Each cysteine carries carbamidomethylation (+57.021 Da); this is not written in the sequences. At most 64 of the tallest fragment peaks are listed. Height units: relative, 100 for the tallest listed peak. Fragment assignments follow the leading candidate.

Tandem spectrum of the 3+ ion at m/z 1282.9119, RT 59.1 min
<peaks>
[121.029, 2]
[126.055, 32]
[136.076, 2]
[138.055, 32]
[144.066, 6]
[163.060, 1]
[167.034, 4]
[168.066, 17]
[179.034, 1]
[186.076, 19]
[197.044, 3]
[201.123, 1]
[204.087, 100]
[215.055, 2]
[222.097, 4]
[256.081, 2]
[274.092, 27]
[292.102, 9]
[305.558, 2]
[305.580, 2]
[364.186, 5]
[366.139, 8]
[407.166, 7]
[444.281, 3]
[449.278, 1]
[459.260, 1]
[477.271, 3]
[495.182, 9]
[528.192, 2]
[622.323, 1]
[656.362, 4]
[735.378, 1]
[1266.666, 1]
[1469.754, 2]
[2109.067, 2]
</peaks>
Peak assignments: no ion series assigned
Suggested sequence: no reliable match

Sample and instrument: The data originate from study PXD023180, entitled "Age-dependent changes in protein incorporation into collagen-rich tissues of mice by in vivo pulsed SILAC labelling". This sample is of Mus musculus origin. Sample details: treatment: pulsed SILAC heavy lysine diet. Proteins were proteolysed with trypsin. Fragmented using HCD.